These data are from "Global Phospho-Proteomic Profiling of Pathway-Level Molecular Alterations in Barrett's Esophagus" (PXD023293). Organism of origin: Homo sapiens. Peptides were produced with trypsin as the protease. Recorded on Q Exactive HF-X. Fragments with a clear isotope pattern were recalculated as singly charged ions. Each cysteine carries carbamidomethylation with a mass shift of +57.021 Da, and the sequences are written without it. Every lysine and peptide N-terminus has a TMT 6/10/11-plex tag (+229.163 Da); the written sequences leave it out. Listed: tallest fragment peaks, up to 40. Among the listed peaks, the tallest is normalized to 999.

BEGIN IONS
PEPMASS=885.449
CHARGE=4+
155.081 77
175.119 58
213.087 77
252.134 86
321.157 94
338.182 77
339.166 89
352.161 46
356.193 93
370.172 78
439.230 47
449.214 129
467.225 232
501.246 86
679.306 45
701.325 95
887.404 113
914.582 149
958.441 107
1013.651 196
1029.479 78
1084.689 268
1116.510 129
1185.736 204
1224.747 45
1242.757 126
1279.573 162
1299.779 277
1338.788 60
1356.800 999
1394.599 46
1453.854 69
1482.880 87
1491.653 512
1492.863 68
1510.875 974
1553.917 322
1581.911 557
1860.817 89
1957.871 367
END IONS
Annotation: 175.119 [y1 +R] | 338.182 [y2 +Y] | 501.246 [y3 +Y] | 701.325 [y5 +AE] | 887.404 [y6 +W] | 958.441 [y7 +A] | 1029.479 [y8 +A] | 1116.510 [y9 +S] | 1279.573 [y10 +Y] | 1394.599 [y11 +D] | 1491.653 [y12 +P] | 1860.817 [y16] | 1957.871 [y17 +P] | 914.582 [b4] | 1013.651 [b5 +V] | 1084.689 [b6 +A] | 1185.736 [b7 +T] | 1242.757 [b8 +G] | 1299.779 [b9 +G] | 1356.800 [b10 +G] | 1453.854 [b11 +P] | 1510.875 [b12 +G] | 1581.911 [b13 +A] | 321.157 [y2-NH3] | 1224.747 [b8-H2O] | 1338.788 [b10-H2O] | 1492.863 [b12-H2O] | 1482.880 [a12] | 1553.917 [a13] | 155.081 [internal GP] | 213.087 [internal PD] | 252.134 [internal PPG] | 339.166 [internal PPGS] | 370.172 [internal PGSQ] | 467.225 [internal PPGSQ]
Suggested sequence: KQAQVATGGGPGAPPGSQPDYSAAWAEYYR
Posterior probability: 0.99
Molecular formula: C153[13C]8H238N40[15N]2O48
Matched intensity: 95%
Backbone bonds with an ion: 22 of 29
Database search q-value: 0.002
Species: Homo sapiens
Residues whose order the peaks leave open: K1-Q4, P15-Q18, A26-E27